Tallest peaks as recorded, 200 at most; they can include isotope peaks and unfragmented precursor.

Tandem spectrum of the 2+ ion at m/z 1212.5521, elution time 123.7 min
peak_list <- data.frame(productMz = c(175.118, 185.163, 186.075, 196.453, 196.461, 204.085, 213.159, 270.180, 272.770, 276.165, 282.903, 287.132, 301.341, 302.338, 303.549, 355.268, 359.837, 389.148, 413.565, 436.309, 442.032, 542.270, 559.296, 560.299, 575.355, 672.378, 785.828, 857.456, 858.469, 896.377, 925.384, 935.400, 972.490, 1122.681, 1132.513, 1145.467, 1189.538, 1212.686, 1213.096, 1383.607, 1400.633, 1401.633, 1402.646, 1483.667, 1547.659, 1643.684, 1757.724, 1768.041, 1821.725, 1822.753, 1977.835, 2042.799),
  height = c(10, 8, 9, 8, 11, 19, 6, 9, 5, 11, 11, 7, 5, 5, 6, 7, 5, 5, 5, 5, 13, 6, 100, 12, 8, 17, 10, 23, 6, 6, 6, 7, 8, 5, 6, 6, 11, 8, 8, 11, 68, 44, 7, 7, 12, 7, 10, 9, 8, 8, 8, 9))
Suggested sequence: IVGIGYNC(cam)M(ox)PNGC(cam)DGQLPWTR
P(correct): 0.99
Formula: C103H158N30O32S3; Matched intensity: 61%; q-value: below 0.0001; Order taken from the database: I1-V2, I4-Y6, N7-C8, P10-N11, G15-Q16, P18-W19
Fragment matches:
y1: 175.118
y2: 276.165
y4: 559.296
y5: 672.378
y7: 857.456
y8: 972.490
y9: 1132.513
y10: 1189.538
y12: 1400.633
y13: 1547.659
y15: 1821.725
b2: 213.159
b3: 270.180
y4-NH3: 542.270
y12-NH3: 1383.607
y13-CH4SO: 1483.667
a2: 185.163
y4 isotope: 560.299
y12 isotope: 1401.633
y12 2nd isotope: 1402.646

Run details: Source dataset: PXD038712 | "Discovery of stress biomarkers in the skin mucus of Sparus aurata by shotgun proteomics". Species of origin: Sparus aurata. The sample: material: skin mucus; treatment: hypoxia. Enzyme used for proteolysis: trypsin. Which instrument? Q Exactive.